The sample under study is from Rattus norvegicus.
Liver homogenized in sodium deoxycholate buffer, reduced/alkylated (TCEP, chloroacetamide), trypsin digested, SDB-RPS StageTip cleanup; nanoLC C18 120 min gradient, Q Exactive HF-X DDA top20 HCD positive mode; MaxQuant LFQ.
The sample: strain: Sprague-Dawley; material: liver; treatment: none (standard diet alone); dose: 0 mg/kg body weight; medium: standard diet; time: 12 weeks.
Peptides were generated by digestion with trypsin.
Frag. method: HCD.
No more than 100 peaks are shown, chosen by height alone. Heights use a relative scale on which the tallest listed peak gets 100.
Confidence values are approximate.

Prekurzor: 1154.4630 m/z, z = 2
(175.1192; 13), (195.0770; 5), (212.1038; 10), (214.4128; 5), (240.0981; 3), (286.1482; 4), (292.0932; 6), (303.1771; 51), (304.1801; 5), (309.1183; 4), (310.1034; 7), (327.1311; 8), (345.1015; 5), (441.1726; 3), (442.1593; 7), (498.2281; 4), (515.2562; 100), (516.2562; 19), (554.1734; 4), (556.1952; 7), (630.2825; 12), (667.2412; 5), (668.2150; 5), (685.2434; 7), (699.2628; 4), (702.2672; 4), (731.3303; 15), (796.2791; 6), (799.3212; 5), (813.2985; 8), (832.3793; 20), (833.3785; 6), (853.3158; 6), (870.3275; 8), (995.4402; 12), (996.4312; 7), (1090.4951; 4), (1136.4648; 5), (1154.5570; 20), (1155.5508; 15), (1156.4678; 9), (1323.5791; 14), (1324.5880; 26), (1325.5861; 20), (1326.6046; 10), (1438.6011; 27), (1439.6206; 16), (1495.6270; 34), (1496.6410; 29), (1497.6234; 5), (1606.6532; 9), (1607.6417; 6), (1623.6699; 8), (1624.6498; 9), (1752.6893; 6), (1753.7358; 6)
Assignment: NPDNDEQGPWC(+57.02)YTTDPDQR (prob. 99%)
Molecular formula: C95H134N28O38S | Theoretical neutral mass: 2306.9135 Da | Error: -0.9 ppm | Intensity explained: 67% | Source protein: Plasminogen (Plg, Q01177) | Protein positions: 154-172 | Protein's organism: Rattus norvegicus
Fragment annotation:
175.1192  y1
303.1771  y2
515.2562  y4
630.2825  y5
731.3303  y6
832.3793  y7
995.4402  y8
1438.6011  y11
1495.6270  y12
1623.6699  y13
212.1038  b2
327.1311  b3
441.1726  b4
556.1952  b5
685.2434  b6
813.2985  b7
870.3275  b8
286.1482  y2-NH3
498.2281  y4-NH3
1606.6532  y13-NH3
195.0770  b2-NH3
309.1183  b3-H2O
310.1034  b3-NH3
668.2150  b6-NH3
796.2791  b7-NH3
345.1015  int(DND)
442.1593  int(PDND)
304.1801  y2 isotope
516.2562  y4 isotope
833.3785  y7 isotope
1496.6410  y12 isotope